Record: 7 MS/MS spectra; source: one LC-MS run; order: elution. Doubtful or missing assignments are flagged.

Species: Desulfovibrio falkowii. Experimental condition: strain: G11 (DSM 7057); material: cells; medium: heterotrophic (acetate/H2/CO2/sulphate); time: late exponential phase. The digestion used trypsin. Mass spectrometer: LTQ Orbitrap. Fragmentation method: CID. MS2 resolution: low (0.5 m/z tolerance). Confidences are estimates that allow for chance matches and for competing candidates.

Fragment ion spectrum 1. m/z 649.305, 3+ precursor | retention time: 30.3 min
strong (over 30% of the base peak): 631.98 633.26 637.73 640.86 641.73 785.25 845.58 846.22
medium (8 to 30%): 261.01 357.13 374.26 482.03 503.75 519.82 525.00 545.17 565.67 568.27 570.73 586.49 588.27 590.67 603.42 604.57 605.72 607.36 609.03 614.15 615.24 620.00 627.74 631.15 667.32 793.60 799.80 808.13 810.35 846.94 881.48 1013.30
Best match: GGAAASQDAHGGSSGMTGISVK (prob. 60%); or other (prob. 40%)
Peak assignments:
y17++ 810.35
y18++ +A 845.58

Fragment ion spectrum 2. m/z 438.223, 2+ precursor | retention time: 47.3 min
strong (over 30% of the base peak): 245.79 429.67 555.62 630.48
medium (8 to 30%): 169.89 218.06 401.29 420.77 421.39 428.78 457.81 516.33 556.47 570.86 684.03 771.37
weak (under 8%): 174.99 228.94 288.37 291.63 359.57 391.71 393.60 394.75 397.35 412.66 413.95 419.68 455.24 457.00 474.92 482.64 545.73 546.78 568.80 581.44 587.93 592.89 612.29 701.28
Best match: NMNDILR (prob. 99%)
Peak assignments:
y1 +R 174.99
y3 +IL 401.29
y4 +D 516.33
y5 +N 630.48
b2 +NM 245.79
b4 +ND 474.92
b6 +IL 701.28
y5-H2O 612.29
b2-NH3 228.94
b4-H2O 457.00
a2 218.06

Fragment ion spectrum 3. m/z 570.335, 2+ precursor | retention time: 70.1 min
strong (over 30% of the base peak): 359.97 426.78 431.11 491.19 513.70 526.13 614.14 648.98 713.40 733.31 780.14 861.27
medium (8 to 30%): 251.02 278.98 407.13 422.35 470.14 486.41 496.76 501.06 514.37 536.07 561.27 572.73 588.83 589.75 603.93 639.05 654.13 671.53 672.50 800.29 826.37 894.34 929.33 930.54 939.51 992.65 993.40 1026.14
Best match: LPEEGILIQK (prob. 99%)
Peak assignments:
y4 501.06
y5 +I 614.14
y6 +G 671.53
y7 +E 800.29
y8 +E 929.33
y9++ +P 513.70
b5 526.13
b6 +I 639.05
b9 +LIQ 993.40
p-H2O++ 561.27

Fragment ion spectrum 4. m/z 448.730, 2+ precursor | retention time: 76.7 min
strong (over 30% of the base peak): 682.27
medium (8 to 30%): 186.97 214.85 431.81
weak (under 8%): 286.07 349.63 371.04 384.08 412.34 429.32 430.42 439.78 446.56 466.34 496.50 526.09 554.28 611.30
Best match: TIADMFAK (prob. 90%)
Peak assignments:
y6 682.27
b2 +TI 214.85
a2 186.97
p-H2O++ 439.78

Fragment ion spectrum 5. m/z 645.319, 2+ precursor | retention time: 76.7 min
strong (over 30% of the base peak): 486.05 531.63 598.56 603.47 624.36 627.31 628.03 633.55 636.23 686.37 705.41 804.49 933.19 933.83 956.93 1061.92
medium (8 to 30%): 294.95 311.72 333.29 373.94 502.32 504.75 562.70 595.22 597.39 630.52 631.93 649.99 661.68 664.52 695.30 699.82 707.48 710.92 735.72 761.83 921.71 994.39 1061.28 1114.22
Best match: IDGAEVTVGDWK (prob. 99%)
Peak assignments:
y2 +WK 333.29
y6 705.41
y7 +V 804.49
y8 +E 933.19
y10++ +GA 531.63
b5 486.05
b7 +VT 686.37
p-H2O++ 636.23

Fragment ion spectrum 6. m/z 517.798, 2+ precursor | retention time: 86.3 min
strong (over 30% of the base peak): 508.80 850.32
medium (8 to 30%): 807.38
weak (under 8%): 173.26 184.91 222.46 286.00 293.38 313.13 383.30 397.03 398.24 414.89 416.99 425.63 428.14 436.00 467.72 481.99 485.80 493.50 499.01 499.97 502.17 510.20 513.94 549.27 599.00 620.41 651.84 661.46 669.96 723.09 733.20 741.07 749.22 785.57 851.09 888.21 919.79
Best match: ALTEAIAAFK (prob. 99%)
Peak assignments:
y4 436.00
y7 +EAI 749.22
y8 +T 850.32
y8++ 425.63
b4 414.89
b6 +AI 599.00
b7 +A 669.96
b8 +A 741.07
b4-H2O 397.03
p-H2O++ 508.80

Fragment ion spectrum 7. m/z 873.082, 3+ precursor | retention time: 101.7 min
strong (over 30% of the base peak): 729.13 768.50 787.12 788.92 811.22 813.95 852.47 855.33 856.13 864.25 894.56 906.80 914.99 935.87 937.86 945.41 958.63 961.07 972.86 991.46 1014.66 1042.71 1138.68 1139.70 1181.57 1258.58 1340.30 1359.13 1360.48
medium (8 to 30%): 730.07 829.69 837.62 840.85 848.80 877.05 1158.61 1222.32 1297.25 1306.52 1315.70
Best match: IVSM[Oxidation]SPSATTPGLTEDGNNPYFFR (prob. 90%)
Peak assignments:
y5 729.13
y8 +GNN 1014.66
y14++ 813.95
y15++ +T 864.25
y16++ +T 914.99
y19++ +PSA 1042.71
b10 991.46
b19++ 945.41
b23++ 1222.32
y10 or b13 1258.58